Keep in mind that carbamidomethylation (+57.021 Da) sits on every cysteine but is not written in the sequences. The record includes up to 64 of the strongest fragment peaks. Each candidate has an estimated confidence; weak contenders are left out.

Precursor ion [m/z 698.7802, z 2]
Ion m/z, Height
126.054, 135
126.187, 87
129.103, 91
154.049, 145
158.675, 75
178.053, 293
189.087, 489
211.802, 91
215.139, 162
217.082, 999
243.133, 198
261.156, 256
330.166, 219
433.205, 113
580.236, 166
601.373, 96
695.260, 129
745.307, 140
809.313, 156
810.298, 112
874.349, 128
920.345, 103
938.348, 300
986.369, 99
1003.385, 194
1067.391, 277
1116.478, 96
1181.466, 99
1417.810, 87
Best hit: SELEENDM[+15.9949]GDNK (prob. 99%)
Theoretical neutral mass: 1395.5460 Da | Intensity explained: 76% | Bonds covered: 8 of 11 | Order not shown by the fragments: S1-E2, G9-D10, N11-K12
Annotation:
y2 +NK 261.156
y4 +GD 433.205
y5 +M[+15.9949] 580.236
y6 +D 695.260
y7 +N 809.313
y8 +E 938.348
y9 +E 1067.391
b2 +SE 217.082
b3 +L 330.166
y1-H2O 129.103
y7-CH4SO 745.307
y8-CH4SO 874.349
y8-H2O 920.345
y10-CH4SO 1116.478
b9-H2O 1003.385
a2 189.087
internal-EL-CO 215.139
internal-EL 243.133

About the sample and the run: The proteins were cleaved with trypsin. Acquired on Q Exactive with HCD.